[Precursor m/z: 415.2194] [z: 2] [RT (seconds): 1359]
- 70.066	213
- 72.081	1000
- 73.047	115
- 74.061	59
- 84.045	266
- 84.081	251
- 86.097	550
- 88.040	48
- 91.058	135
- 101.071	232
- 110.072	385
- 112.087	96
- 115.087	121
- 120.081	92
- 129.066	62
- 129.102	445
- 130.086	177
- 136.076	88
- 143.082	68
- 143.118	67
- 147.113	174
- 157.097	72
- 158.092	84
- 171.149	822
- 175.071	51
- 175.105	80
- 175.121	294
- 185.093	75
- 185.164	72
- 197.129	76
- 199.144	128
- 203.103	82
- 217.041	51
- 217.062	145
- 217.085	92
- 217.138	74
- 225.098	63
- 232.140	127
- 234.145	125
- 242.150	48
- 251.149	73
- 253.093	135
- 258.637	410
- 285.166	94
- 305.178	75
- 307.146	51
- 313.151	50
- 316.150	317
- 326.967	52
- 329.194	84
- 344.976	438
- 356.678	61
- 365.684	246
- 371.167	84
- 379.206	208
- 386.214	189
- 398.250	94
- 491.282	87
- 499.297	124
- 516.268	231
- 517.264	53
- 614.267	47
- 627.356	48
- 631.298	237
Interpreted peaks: 175.121 = y1; 232.140 = y2; 379.206 = y3; 516.268 = y4; 258.637 = y4²⁺; 631.298 = y5; 316.150 = y5²⁺; 365.684 = y6²⁺; 199.144 = b2; 158.092 = y1-NH3; 614.267 = y5-NH3; 307.146 = y5-H2O²⁺; 356.678 = y6-H2O²⁺; 171.149 = a2; 225.098 = int DH-CO; 253.093 = int DH; 72.081 = Imm-V; 88.040 = Imm-D; 110.072 = Imm-H; 112.087 = Imm-R-NH3; 120.081 = Imm-F
Match: VVDHFGR
ID confidence: 99%
Chemical formula: C37H56N12O10
Calculated monoisotopic mass: 828.4242 Da
Share of listed intensity explained: 48%
Taxon: Mus musculus
Measured neutral mass: 828.424 Da
Residues the ladder does not order: none

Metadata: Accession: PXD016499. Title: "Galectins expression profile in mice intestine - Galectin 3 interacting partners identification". The sample was sourced from Mus musculus. Conditions of this sample: strain: C57BL/6; material: jejunum enterocytes. Proteins were proteolysed with trypsin. Note that fragmentation was by HCD.